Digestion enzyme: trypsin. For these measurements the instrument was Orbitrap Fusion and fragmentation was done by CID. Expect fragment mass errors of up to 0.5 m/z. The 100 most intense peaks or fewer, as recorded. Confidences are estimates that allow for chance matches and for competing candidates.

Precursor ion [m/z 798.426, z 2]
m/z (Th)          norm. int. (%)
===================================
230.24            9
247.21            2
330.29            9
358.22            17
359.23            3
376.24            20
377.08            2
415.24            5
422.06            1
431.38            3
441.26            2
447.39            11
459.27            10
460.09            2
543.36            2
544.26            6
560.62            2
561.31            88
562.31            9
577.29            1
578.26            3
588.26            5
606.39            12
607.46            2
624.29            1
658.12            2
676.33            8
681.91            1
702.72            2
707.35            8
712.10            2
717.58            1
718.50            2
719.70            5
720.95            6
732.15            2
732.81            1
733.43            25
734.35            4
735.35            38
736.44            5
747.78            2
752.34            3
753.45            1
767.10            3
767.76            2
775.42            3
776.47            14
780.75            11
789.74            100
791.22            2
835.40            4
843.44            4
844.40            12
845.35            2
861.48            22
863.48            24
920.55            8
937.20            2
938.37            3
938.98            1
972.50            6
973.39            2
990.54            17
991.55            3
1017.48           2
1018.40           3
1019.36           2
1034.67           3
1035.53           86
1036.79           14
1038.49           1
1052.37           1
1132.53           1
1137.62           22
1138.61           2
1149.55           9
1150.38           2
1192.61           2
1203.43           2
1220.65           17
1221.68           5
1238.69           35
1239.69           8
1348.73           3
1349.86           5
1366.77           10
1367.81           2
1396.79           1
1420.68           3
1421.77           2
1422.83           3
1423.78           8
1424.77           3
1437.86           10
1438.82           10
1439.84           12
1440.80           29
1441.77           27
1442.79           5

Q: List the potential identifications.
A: [TMT6plex]-QTFEQGDNAK[TMT6plex] (prob. 0.99)

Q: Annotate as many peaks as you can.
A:
330.29	a1
358.22	b1
376.24	y1
377.08	y1+i
447.39	y2
459.27	b2
460.09	b2+i
544.26	y3-NH3
561.31	y3
562.31	y3+i
578.26	a3
588.26	b3-H2O
606.39	b3
607.46	b3+i
676.33	y4
707.35	a4
733.43	y5
734.35	y5+i
735.35	b4
736.44	b4+i
789.74	precursor-H2O²⁺
835.40	a5
843.44	y6-H2O
844.40	y6-NH3
845.35	y6-NH3+i
861.48	y6
863.48	b5
920.55	b6
972.50	y7-H2O
973.39	y7-H2O+i
990.54	y7
991.55	y7+i
1018.40	b7-NH3
1019.36	b7-NH3+i
1035.53	b7
1137.62	y8
1138.61	y8+i
1149.55	b8
1150.38	b8+i
1220.65	b9
1238.69	y9
1239.69	y9+i

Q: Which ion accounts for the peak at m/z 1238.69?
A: At m/z 1238.69 the ion is y9, which denotes the last 9 residues (TFEQGDNAK), charge 1+.

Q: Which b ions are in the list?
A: b1, b2, b3, b4, b5, b6, b7, b8 and b9.

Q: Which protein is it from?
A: Tryptophanase (PAPYR_1484, A0ABQ8UYJ3), residues 97 to 106.